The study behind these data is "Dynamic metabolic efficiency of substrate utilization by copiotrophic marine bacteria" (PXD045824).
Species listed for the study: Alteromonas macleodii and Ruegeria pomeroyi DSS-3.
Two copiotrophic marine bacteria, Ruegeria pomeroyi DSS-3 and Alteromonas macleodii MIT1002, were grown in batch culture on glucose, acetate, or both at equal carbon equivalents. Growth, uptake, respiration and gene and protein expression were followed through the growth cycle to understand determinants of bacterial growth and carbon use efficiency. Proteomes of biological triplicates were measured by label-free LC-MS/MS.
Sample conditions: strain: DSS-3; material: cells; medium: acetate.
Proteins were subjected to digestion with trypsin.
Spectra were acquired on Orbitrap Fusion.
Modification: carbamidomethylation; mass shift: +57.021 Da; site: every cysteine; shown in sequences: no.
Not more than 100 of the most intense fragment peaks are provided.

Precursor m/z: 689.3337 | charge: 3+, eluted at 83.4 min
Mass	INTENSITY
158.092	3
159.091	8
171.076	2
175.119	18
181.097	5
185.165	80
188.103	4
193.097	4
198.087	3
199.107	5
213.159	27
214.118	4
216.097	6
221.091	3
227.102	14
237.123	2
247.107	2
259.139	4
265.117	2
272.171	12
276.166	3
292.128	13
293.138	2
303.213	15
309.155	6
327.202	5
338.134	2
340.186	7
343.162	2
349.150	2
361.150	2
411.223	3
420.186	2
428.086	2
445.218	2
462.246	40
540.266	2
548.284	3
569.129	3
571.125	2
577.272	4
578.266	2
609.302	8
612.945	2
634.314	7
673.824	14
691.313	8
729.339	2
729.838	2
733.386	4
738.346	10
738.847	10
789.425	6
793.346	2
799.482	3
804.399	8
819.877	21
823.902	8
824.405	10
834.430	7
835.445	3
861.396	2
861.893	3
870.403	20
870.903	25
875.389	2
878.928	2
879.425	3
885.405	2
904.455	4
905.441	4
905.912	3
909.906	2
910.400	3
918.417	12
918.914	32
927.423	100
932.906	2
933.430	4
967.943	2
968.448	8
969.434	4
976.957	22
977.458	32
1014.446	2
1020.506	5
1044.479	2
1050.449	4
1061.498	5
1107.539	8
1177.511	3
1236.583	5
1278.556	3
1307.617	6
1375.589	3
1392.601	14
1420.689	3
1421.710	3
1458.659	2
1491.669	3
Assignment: IVNTYEERQELNDWTR (confidence 99%)
Formula: C89H136N26O31
Monoisotopic mass: 2064.9865 Da
Precursor mass error: -3.5 ppm
Share of listed intensity explained: 69%
Cleavages seen: 14 of 15
Neutral mass: 2064.979 Da
Stretches of unproven order: Q9-E10
What each peak is:
* 158.092 = y1-NH3
* 159.091 = imm W
* 175.119 = y1
* 185.165 = a2
* 188.103 = internal-NT-CO
* 198.087 = internal-NT-H2O
* 213.159 = b2
* 214.118 = internal-VN
* 216.097 = internal-NT
* 237.123 = internal-TY-CO
* 247.107 = internal-TY-H2O
* 259.139 = y2-NH3
* 265.117 = internal-TY
* 276.166 = y2
* 327.202 = b3
* 343.162 = internal-LND
* 411.223 = b4-NH3
* 445.218 = y3-NH3
* 462.246 = y3
* 577.272 = y4
* 609.302 = y9++
* 673.824 = y10++
* 691.313 = y5
* 729.339 = y11-H2O++
* 729.838 = y11-NH3++
* 738.346 = y11++
* 738.847 = y11++ iso1
* 804.399 = y6
* 819.877 = y12++
* 861.396 = y13-H2O++
* 861.893 = y13-NH3++
* 870.403 = y13++
* 870.903 = y13++ iso1
* 918.417 = y14-H2O++
* 918.914 = y14-NH3++
* 927.423 = y14++
* 967.943 = y15-H2O++
* 968.448 = y15-NH3++
* 976.957 = y15++
* 977.458 = y15++ iso1
* 1044.479 = y8-NH3
* 1061.498 = y8
* 1458.659 = y11-NH3
Apparently also in the isolation window: AGYQPEIAESWTVSEDKR (3+), giving b3 292.128, y2 303.213, b4 420.186, y5 634.314, y6 733.386, y7 834.430, y8 1020.506, y9 1107.539, y10 1236.583, y11 1307.617